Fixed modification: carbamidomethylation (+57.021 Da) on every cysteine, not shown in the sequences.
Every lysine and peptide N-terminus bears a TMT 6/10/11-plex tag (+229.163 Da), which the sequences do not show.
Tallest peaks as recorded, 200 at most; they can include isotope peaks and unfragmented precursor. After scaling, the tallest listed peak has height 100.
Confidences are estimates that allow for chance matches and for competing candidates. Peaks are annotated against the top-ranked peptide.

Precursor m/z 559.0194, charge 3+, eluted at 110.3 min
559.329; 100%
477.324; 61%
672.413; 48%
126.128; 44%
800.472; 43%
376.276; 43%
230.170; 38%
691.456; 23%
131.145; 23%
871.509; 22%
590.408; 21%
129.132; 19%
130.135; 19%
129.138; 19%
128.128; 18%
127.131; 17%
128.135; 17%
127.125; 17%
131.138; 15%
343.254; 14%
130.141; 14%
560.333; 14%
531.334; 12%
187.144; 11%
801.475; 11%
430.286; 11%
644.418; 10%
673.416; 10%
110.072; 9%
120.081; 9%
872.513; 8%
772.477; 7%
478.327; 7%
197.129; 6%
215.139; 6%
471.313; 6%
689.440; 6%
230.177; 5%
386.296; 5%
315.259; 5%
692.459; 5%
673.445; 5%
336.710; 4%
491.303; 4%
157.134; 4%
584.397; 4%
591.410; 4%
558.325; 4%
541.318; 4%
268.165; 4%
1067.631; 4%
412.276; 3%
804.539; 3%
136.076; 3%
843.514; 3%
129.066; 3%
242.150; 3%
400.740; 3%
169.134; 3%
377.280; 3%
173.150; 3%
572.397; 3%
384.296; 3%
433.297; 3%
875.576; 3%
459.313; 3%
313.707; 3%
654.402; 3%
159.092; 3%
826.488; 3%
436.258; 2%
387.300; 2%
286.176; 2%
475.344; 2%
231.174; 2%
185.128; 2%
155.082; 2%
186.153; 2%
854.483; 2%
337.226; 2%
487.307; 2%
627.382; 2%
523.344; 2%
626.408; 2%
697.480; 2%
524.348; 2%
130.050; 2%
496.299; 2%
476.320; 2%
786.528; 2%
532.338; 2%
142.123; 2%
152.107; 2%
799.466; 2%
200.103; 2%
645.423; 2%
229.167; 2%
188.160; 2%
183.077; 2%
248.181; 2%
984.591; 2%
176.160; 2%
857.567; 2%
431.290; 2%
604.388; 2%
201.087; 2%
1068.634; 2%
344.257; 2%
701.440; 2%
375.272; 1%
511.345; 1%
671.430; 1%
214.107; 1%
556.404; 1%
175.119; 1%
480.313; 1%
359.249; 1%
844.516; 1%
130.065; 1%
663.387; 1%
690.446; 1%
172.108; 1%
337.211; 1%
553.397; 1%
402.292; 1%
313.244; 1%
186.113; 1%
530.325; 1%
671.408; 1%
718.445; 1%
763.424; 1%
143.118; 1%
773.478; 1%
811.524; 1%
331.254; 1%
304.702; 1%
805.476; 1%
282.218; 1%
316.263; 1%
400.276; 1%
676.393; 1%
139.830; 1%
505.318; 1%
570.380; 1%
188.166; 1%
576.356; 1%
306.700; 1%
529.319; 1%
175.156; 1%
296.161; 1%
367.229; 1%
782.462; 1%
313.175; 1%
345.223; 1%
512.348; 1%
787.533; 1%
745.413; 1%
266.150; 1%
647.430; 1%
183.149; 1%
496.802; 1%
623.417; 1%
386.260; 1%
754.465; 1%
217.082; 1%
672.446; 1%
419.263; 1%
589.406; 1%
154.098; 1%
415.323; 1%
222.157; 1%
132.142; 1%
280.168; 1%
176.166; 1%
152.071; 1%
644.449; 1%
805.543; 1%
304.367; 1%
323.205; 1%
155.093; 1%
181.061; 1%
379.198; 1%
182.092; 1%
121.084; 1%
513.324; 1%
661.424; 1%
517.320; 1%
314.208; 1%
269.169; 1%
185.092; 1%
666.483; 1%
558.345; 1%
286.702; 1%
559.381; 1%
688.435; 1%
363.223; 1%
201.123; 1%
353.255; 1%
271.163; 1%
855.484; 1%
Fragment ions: y(1) 376.276 | y(2) 477.324 | y(3) 590.408 | y(4) 691.456 | y(5) 804.539 | y(6) 875.576 | b(1) 343.254 | b(2) 430.286 | b(4) 672.413 | b(5) 800.472 | b(6) 871.509 | b(7) 984.591 | y(1)-NH3 359.249 | y(2)-H2O 459.313 | y(3)-H2O 572.397 | y(3)-H2O^2 286.702 | y(4)-H2O 673.445 | y(4)-H2O^2 337.226 | y(5)-H2O 786.528 | y(6)-H2O 857.567 | b(2)-H2O 412.276 | b(3)-H2O 541.318 | b(4)-H2O 654.402 | b(5)-H2O 782.462 | b(6)-NH3 854.483 | b(8)-H2O 1067.631 | a(1) 315.259 | a(2) 402.292 | a(3) 531.334 | a(4) 644.418 | a(5) 772.477 | a(6) 843.514 | int AL-CO 157.134 | int QA-CO 172.108 | int AL 185.128 | int LT-CO 187.144 | int LT-H2O 197.129 | int QA 200.103 | int LT 215.139 | int SE 217.082 | int IQ 242.150 | int ALT-H2O 268.165 | int ALT 286.176 | cleaved tag 230.170 | reporter ion 126.128 | reporter ion 127.125 | reporter ion 127.131 | reporter ion 128.128 | reporter ion 128.135 | reporter ion 129.132 | reporter ion 129.138 | reporter ion 130.135 | reporter ion 130.141 | reporter ion 131.138 | reporter ion 131.145 | reporter ion 13C 132.142 | cleaved tag 13C 231.174 | int ALT-H2O 13C 269.169 | a(1) 13C 316.263 | b(1) 13C 344.257 | y(1) 13C 377.280 | b(2) 13C 431.290 | y(2) 13C 478.327 | a(3) 13C 532.338 | y(3) 13C 591.410 | a(4) 13C 645.423 | b(4) 13C 673.416 | y(4) 13C 692.459 | a(5) 13C 773.478 | y(5)-H2O 13C 787.533 | b(5) 13C 801.475 | y(5) 13C 805.543 | a(6) 13C 844.516 | b(6)-NH3 13C 855.484 | b(6) 13C 872.513 | b(8)-H2O 13C 1068.634
Proposed peptides:
#1 LSEIQALTLTK | confident
Calculated monoisotopic mass: 1674.0333 Da
Mass error: +1.8 ppm
Matched intensity: 70%
Bonds covered: 9 of 10
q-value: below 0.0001
Protein match: Protein arginine methyltransferase NDUFAF7, mitochondrial (NDUFAF7, Q7L592)
Position in protein: 161-171
Measured neutral mass: 1674.036 Da

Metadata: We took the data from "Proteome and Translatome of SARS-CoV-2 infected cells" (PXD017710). Sample from Homo sapiens. The peptides result from digestion with trypsin. Instrument: Q Exactive HF (fragmentation by HCD).